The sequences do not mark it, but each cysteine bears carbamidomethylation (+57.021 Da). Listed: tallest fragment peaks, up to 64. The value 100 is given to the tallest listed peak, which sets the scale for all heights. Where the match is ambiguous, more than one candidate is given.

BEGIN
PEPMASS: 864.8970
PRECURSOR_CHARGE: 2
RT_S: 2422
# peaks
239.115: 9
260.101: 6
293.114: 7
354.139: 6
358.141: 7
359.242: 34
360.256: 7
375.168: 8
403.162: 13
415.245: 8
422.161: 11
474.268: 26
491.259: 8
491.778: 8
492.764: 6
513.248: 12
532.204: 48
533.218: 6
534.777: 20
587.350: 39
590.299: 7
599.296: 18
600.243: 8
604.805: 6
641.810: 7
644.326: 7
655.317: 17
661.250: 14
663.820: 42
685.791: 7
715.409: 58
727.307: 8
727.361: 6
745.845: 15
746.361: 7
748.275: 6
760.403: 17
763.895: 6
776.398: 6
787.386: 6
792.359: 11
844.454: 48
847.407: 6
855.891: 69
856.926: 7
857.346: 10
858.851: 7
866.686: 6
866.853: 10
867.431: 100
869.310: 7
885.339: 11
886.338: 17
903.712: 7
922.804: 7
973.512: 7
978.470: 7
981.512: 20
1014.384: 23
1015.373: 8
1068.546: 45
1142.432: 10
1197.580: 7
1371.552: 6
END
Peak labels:
y3 +ALR	359.242
y4 +D	474.268
y5 +I	587.350
y6 +Q	715.409
y7 +E	844.454
y8 +H	981.512
y8^2+	491.259
y9 +S	1068.546
y9^2+	534.777
y10 +E	1197.580
y10^2+	599.296
y11^2+ +E	663.820
b3 +(pyro)-QQY	403.162
b4 +E	532.204
b5 +E	661.250
b6 +S	748.275
b7 +H	885.339
b8 +E	1014.384
b9 +Q	1142.432
b11^2+ +ID	685.791
y10-H2O^2+	590.299
a3	375.168
a7	857.346
precursor-H2O^2+	855.891
int(YE)	293.114
int(ESH)	354.139
Suggested sequence: (pyro)-QQYEESHEQIDALR (very strong)
Formula: C73H109N21O28 | Calculated mass: 1727.7751 Da | Precursor mass error: +2.5 ppm | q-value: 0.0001 | Neutral mass: 1727.779 Da | Order not fixed by the main ion series: Q1-Y3, A12-R14

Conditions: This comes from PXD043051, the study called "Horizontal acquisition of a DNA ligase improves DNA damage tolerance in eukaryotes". The sample was obtained from Adineta vaga. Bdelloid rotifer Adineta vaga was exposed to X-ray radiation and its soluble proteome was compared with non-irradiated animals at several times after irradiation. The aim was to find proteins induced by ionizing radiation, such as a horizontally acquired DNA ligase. Sample details: material: whole animal soluble protein extract. Cleavage enzyme: trypsin. Instrument used: timsTOF Pro.